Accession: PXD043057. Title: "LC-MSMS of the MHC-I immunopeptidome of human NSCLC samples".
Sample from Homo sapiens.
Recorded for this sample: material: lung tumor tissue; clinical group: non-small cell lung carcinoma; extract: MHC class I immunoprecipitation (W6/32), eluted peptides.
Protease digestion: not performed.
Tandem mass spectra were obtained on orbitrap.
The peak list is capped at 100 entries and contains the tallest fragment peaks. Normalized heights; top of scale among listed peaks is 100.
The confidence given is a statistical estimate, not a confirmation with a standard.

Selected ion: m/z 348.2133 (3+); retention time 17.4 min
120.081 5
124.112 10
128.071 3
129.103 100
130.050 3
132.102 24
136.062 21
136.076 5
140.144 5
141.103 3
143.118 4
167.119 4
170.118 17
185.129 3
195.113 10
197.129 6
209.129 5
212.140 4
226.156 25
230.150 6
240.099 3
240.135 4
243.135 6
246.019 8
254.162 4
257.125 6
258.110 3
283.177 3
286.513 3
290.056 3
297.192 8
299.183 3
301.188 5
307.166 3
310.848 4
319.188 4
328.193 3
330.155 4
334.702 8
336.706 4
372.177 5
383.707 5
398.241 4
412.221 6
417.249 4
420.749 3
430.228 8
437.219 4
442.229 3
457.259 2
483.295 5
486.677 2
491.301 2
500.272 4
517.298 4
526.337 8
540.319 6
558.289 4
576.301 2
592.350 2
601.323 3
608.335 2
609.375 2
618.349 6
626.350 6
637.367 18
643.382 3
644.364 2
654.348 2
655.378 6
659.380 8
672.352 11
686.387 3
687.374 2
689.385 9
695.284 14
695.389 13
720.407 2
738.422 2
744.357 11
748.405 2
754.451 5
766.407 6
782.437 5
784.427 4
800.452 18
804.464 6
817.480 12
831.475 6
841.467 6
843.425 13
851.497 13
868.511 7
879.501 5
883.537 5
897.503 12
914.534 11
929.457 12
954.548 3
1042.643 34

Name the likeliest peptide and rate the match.
KPKATKEQL
Confidence: 0.98
Other contenders: none

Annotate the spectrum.
132.102 -> y1, 517.298 -> y4, 618.349 -> y5, 689.385 -> y6, 817.480 -> y7, 914.534 -> y8, 226.156 -> b2, 526.337 -> b5, 243.135 -> y2-NH3, 372.177 -> y3-NH3, 500.272 -> y4-NH3, 601.323 -> y5-NH3, 672.352 -> y6-NH3, 800.452 -> y7-NH3, 897.503 -> y8-NH3, 209.129 -> b2-NH3, 283.177 -> int KAT-H2O, 297.192 -> int PKA, 301.188 -> int KAT, 398.241 -> int PKAT, 430.228 -> int ATKE, 655.378 -> int PKATKE